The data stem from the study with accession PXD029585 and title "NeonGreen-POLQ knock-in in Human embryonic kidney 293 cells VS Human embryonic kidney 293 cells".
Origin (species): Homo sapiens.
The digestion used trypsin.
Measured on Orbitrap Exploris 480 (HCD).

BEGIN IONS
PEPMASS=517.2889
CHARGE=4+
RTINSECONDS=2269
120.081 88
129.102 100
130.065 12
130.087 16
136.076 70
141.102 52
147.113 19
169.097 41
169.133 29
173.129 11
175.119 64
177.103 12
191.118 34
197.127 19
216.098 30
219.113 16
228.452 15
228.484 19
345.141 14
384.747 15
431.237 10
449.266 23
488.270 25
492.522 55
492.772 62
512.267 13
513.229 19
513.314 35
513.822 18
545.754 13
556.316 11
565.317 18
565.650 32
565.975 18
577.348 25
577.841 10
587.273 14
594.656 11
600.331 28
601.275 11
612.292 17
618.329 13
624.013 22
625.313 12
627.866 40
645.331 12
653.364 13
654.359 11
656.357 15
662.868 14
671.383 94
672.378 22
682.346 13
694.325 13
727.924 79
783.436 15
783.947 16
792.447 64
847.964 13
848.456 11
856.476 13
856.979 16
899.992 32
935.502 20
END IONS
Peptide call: VPASQELSTQKEVQLPRR, 99%
Modifications: none
Formula: C88H152N28O29
Theoretical neutral mass: 2065.1280 Da
Matched intensity: 56%
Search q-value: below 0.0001
Measured neutral mass: 2065.126 Da
Residues whose order the peaks leave open: V13-R17
Annotated peaks: 141.102: PA-CO internal, 169.097: PA internal, 169.133: a(2), 175.119: y(1), 197.127: b(2), 216.098: SQ internal, 345.141: SQE internal, 384.747: y(6)++, 449.266: y(7)++, 492.522: y(17)++++, 492.772: y(17)++++ iso1, 513.229: PASQE internal, 513.314: y(8)++, 577.348: y(9)++, 600.331: y(15)+++, 612.292: b(6), 624.013: y(16)+++, 627.866: y(10)++, 656.357: y(17)+++, 662.868: y(11)-NH3++, 671.383: y(11)++, 727.924: y(12)++, 783.436: y(13)-H2O++, 792.447: y(13)++, 847.964: y(14)-NH3++, 856.476: y(14)++, 856.979: y(14)++ iso1, 899.992: y(15)++, 935.502: y(16)++